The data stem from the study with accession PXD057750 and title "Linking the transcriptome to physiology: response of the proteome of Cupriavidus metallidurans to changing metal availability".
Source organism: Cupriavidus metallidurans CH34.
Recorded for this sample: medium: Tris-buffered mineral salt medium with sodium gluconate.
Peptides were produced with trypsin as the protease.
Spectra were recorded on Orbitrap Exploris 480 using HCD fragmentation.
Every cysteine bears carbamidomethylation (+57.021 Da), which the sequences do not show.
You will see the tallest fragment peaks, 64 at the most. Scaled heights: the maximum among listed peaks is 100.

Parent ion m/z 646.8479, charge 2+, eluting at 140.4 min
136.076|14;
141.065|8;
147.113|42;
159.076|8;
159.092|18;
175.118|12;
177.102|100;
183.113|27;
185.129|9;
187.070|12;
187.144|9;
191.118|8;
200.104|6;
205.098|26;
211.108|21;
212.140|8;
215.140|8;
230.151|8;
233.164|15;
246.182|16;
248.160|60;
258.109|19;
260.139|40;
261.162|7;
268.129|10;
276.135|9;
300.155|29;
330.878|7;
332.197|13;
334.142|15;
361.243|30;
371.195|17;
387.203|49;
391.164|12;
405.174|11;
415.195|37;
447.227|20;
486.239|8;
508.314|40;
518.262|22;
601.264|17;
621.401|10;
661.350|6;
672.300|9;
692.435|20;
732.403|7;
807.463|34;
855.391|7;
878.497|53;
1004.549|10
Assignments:
m/z 147.113: y1
m/z 248.160: y2
m/z 361.243: y3
m/z 508.314: y4
m/z 621.401: y5
m/z 692.435: y6
m/z 807.463: y7
m/z 878.497: y8
m/z 211.108: b2
m/z 268.129: b3
m/z 415.195: b4
m/z 486.239: b5
m/z 601.264: b6
m/z 672.300: b7
m/z 230.151: y2-H2O
m/z 183.113: a2
m/z 387.203: a4
m/z 159.076: internal AD-CO
m/z 177.102: internal GF-CO
m/z 185.129: internal AI
m/z 187.070: internal AD
m/z 187.144: internal IT-CO
m/z 205.098: internal GF
m/z 215.140: internal IT
m/z 233.164: internal IF-CO
m/z 258.109: internal ADA
m/z 261.162: internal IF
m/z 276.135: internal GFA
m/z 300.155: internal DAI
m/z 332.197: internal AIF
m/z 334.142: internal FAD
m/z 371.195: internal ADAI
m/z 391.164: internal GFAD
m/z 447.227: internal DAIF
Interpretation: [Gln->pyro-Glu]-QVGFADAIFITK (0.99)
Modified residues: cyclisation to pyroglutamate on the N-terminus
Mass error: +0.0 ppm
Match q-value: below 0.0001
Species: Cupriavidus metallidurans